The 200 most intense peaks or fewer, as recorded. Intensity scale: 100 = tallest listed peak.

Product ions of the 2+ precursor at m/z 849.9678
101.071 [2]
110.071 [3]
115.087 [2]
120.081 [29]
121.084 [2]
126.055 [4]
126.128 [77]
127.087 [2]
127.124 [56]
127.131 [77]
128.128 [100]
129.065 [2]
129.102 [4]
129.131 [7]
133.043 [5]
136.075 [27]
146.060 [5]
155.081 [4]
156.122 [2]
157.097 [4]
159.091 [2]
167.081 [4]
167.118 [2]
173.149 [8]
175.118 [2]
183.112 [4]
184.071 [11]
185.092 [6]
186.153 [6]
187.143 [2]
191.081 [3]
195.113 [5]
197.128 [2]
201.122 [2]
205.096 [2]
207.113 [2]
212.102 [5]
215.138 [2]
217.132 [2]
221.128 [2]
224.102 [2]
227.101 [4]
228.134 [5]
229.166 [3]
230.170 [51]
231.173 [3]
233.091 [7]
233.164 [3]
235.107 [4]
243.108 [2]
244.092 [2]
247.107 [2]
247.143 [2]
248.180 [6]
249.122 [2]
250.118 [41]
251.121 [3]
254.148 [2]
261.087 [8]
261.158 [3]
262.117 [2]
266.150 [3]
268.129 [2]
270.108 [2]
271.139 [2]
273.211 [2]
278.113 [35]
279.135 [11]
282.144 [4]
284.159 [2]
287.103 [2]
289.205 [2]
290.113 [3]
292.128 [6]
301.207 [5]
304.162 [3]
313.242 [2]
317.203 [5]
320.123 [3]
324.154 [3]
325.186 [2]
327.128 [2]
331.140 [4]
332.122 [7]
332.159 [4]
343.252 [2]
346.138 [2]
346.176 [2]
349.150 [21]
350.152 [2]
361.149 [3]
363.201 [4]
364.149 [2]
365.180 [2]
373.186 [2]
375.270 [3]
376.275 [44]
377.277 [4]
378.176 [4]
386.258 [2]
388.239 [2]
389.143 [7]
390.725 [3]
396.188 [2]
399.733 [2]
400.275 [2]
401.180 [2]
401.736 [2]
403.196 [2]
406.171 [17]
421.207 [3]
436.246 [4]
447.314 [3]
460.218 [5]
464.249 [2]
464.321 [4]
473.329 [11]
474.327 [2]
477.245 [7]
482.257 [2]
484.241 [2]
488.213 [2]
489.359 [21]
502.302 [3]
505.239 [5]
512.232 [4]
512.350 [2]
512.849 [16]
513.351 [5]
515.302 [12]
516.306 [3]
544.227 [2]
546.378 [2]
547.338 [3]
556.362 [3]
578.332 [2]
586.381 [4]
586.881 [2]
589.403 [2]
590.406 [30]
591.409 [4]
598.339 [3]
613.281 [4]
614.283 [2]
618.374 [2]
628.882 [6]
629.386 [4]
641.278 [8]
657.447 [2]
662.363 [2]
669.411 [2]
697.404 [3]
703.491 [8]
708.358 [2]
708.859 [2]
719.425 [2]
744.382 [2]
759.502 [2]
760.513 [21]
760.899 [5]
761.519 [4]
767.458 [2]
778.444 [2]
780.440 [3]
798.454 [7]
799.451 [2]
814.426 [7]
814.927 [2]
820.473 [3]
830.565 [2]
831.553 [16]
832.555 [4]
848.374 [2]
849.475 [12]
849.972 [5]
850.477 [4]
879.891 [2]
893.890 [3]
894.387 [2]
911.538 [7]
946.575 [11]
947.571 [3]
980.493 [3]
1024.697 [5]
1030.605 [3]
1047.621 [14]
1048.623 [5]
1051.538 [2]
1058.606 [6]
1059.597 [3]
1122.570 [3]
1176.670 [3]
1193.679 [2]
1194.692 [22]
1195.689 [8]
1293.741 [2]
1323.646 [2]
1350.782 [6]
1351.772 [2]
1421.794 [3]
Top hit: NYAGVFTDAGLTLK(tmt) (secure)
Formula: C75[13C]4H124N17[15N]O23
Precursor error: +1.1 ppm
Matched intensity: 65%
Bonds covered: 12 of 13
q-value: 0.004
Protein match: Complement C3 (C3, Q2UVX4)
Residues: 632-645
Neutral mass: 1697.921 Da
Stretches of unproven order: N1-Y2
Assigned peaks: 376.275 y1 | 489.359 y2 | 590.406 y3 | 703.491 y4 | 760.513 y5 | 831.553 y6 | 946.575 y7 | 1047.621 y8 | 1194.692 y9 | 1350.782 y11 | 278.113 b2 | 349.150 b3 | 406.171 b4 | 505.239 b5 | 1323.646 b13 | 1030.605 y8-17 | 1176.670 y9-18 | 261.087 b2-17 | 331.140 b3-18 | 332.122 b3-17 | 389.143 b4-17 | 488.213 b5-17 | 250.118 a2 | 378.176 a4 | 477.245 a5 | 101.071 AG-28 internal | 129.065 AG internal | 129.102 GV-28 internal | 157.097 GV internal | 187.143 LT-28 internal | 197.128 LT-18 internal | 207.113 YA-28 internal | 215.138 LT internal | 221.128 FT-28 internal | 228.134 AGV internal | 235.107 YA internal | 244.092 DAG internal | 247.143 VF internal | 249.122 FT internal | 292.128 YAG internal | 304.162 GVF internal | 346.138 FTD-18 internal | 364.149 FTD internal | 120.081 F immonium | 136.075 Y immonium | 230.170 tag ion | 126.128 reporter ion | 127.124 reporter ion | 127.131 reporter ion | 128.128 reporter ion | 129.131 reporter ion | 121.084 F immonium isotope | 231.173 tag ion isotope | 251.121 a2 isotope | 350.152 b3 isotope | 377.277 y1 isotope | 591.409 y3 isotope | 761.519 y5 isotope | 832.555 y6 isotope | 947.571 y7 isotope | 1048.623 y8 isotope | 1195.689 y9 isotope

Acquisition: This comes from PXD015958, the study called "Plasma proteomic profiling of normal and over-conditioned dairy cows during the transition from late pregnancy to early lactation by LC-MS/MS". In terms of species, the sample is from Bos taurus. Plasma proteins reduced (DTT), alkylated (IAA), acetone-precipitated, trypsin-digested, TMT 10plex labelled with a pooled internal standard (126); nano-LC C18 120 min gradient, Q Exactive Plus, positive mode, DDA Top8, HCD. Sample details: strain: Holstein; material: blood plasma. Peptides were produced with trypsin as the protease. Acquired on Q Exactive Plus.